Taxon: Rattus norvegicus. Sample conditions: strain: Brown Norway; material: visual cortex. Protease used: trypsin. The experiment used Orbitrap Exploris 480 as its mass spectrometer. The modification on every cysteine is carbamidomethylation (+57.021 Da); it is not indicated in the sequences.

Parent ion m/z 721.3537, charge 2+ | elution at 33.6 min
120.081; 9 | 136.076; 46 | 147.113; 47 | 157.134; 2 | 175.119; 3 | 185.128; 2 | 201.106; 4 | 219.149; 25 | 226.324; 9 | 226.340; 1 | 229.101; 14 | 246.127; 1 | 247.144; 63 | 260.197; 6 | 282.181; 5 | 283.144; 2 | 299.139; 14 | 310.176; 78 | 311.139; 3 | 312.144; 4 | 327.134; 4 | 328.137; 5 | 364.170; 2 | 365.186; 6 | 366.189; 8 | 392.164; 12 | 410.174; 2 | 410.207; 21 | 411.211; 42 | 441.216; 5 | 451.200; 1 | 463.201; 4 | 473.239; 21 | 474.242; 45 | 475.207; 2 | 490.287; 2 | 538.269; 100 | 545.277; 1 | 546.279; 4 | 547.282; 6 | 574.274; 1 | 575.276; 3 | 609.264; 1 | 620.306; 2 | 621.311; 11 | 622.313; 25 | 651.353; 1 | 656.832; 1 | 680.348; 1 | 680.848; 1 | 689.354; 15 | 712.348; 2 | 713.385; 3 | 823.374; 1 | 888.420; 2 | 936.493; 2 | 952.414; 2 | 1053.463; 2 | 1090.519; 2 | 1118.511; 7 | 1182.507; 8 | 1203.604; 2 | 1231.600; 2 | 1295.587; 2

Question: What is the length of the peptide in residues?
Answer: 11 residues in total.

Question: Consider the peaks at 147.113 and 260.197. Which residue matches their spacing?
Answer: Here the gap is 113.084, a match for leucine or isoleucine (L/I) with its residue mass of 113.084.

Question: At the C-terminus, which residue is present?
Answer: Lysine (K).

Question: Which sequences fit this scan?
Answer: EYRQM(+15.99)VETELK 99%

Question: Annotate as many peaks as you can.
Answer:
147.113 y1
260.197 y2
490.287 y4
656.832 y10 2+
823.374 b6
952.414 b7
1053.463 b8
1182.507 b9
1295.587 b10
888.420 b7-CH4SO
1118.511 b9-CH4SO
1231.600 b10-CH4SO
689.354 prec-CH4SO 2+
712.348 prec-H2O 2+
136.076 imm Y

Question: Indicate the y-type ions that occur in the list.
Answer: y1, y2, y4 and y10.